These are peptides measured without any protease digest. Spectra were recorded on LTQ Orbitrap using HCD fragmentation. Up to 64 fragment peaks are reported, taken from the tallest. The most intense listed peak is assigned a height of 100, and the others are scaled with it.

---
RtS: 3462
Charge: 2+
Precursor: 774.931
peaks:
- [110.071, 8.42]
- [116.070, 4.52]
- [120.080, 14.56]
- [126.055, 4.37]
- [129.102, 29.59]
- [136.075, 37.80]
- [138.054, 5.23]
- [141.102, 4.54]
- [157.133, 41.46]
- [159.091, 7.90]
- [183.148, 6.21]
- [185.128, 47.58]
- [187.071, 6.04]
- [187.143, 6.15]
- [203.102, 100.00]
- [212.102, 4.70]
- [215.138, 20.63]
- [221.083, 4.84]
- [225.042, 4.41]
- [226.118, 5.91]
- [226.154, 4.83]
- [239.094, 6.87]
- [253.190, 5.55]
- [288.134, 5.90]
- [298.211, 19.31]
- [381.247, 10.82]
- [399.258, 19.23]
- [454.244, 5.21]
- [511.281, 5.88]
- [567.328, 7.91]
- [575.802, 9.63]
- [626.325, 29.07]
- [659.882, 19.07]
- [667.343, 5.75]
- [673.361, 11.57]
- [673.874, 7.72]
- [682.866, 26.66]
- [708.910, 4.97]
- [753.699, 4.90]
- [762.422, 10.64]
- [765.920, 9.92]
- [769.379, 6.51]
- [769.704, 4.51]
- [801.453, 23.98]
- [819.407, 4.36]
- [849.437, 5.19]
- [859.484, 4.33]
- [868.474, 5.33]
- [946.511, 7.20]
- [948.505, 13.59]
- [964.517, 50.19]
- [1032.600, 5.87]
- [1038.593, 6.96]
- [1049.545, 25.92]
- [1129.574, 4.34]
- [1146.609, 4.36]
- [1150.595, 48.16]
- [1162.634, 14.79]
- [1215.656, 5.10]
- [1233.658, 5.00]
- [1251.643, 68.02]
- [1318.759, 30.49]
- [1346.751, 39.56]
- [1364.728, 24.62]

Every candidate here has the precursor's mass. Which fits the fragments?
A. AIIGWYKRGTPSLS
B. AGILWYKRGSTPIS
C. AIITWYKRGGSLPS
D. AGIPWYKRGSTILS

The answer is AIITWYKRGGSLPS, option C. Matched b and y ions stand at 6 for A, 1 for B, 17 for C and 0 for D.

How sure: 99%
Peak identities: 203.102 y(2), 673.361 y(7), 801.453 y(8), 964.517 y(9), 1150.595 y(10), 575.802 y(10)++, 1251.643 y(11), 626.325 y(11)++, 1364.728 y(12), 682.866 y(12)++, 185.128 b(2), 298.211 b(3), 399.258 b(4), 1032.600 b(8), 1233.658 b(11), 1346.751 b(12), 673.874 b(12)++, 946.511 y(9)-H2O, 381.247 b(4)-H2O, 567.328 b(5)-H2O, 1215.656 b(11)-H2O, 157.133 a(2), 1318.759 a(12), 765.920 precursor-H2O++, 187.143 IT-CO internal, 215.138 IT internal, 288.134 TW internal, 136.075 immonium Y, 159.091 immonium W